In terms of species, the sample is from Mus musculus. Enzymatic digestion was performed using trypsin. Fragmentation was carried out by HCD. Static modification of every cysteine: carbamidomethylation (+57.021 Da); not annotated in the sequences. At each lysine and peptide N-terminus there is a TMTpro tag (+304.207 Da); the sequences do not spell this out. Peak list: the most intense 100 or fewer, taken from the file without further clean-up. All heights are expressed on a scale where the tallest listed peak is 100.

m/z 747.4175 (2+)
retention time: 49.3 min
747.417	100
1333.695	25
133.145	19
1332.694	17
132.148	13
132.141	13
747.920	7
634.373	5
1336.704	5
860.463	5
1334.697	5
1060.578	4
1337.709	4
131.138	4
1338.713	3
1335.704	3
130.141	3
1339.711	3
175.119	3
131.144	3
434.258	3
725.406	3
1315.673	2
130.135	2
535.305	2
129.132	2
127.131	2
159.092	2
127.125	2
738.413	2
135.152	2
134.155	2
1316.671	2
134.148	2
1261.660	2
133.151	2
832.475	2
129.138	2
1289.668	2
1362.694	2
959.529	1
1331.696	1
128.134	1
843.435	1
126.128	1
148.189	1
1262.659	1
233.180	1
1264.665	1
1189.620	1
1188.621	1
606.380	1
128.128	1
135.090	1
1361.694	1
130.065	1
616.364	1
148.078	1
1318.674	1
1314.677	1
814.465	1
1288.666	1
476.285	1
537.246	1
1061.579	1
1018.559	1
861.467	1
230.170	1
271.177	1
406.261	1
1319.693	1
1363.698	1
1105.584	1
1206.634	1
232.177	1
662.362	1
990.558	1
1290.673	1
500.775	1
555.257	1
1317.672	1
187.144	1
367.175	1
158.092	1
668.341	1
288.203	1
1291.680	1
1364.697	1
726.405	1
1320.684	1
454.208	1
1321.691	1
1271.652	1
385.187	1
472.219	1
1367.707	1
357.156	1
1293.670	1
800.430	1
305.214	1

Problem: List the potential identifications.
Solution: ETVPTWSTIR
Conf.: firm

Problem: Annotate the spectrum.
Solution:
ion	m/z
reporter	126.13
reporter	127.13
reporter	127.13
reporter	128.13
reporter	128.13
reporter	129.13
reporter	129.14
reporter	130.14
reporter	130.14
reporter	131.14
reporter	131.14
reporter	132.14
reporter	132.15
reporter	133.15
reporter	133.15
reporter	134.15
reporter	134.16
reporter	135.15
y1-17	158.09
imm(W)	159.09
y1	175.12
y2-17	271.18
y2	288.20
intact tag	305.21
internal PTW-18	367.18
internal PTW	385.19
a1	406.26
b1	434.26
internal PTWS	472.22
y4	476.29
b2	535.31
a3	606.38
b3-18	616.36
b3	634.37
y5	662.36
precursor-18^2	738.41
precursor^2	747.42
precursor^2 iso1	747.92
b5-18	814.47
b5	832.48
y7-17	843.44
y7	860.46
y7 iso1	861.47
y8	959.53
a6	990.56
b6	1018.56
y9	1060.58
y9 iso1	1061.58
b7	1105.58
b8-18	1188.62
b8-18 iso1	1189.62
b8	1206.63

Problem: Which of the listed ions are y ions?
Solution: y1, y2, y4, y5, y7, y8 and y9.

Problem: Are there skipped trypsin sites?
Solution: No missed cleavages.

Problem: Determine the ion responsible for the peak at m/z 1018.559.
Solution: Peak m/z 1018.559 -> b6: the first 6 residues (ETVPTW), charge 1+.

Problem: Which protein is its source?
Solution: Ral GTPase-activating protein subunit alpha-1 (Ralgapa1, Q6GYP7), residues 1665 to 1674.